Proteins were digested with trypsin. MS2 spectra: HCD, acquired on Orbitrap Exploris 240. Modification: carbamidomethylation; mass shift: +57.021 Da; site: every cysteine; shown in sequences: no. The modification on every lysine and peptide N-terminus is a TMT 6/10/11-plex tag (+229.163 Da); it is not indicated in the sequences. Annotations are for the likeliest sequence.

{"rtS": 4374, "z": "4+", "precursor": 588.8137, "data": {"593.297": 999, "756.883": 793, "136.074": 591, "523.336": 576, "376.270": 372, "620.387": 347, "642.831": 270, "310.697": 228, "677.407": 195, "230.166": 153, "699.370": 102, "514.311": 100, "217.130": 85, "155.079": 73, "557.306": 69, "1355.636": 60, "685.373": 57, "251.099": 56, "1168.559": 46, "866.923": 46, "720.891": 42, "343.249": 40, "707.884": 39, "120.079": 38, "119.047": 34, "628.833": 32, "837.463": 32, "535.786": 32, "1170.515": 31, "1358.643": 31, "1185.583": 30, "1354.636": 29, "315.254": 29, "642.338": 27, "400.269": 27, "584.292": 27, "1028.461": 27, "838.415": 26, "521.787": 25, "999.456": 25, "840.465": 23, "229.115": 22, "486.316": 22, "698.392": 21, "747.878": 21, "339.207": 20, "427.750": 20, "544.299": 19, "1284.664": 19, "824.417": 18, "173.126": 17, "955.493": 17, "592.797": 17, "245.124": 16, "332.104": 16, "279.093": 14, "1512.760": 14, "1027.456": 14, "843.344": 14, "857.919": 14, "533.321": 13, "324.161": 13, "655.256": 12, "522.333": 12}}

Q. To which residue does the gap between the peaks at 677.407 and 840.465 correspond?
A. The two peaks differ by 163.058; this matches tyrosine (Y), residue mass 163.063.

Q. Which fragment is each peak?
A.
376.270: y1
523.336: y2
620.387: y3
310.697: y3^2
677.407: y4
339.207: y4^2
840.465: y5
955.493: y6
343.249: b1
400.269: b2
514.311: b3
698.392: b5
427.750: b6^2
535.786: b8^2
1185.583: b9
593.297: b9^2
1284.664: b10
642.831: b10^2
699.370: b11^2
1512.760: b12
756.883: b12^2
838.415: b13^2
866.923: b14^2
837.463: b6-17
1168.559: b9-17
584.292: b9-18^2
747.878: b12-18^2
857.919: b14-18^2
315.254: a1
486.316: a3
155.079: GP internal
217.130: PF-28 internal
229.115: LD internal
245.124: PF internal
251.099: DY-28 internal
279.093: DY internal
332.104: SED internal
120.079: imm. F
136.074: imm. Y
230.166: tag ion

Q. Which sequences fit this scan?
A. LGNPSRSEDVLDYGPFK
P(correct): 0.99

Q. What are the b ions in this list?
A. b1, b2, b3, b5, b6, b8, b9, b10, b11, b12, b13 and b14.

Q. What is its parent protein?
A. Dolichyl-diphosphooligosaccharide--protein glycosyltransferase subunit 1 (Rpn1, Q91YQ5), residues 189 to 205.

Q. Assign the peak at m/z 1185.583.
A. That's b9 at m/z 1185.583, in other words the first 9 residues (LGNPSRSED), charge 1+.

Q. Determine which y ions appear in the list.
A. y1, y2, y3, y4, y5 and y6.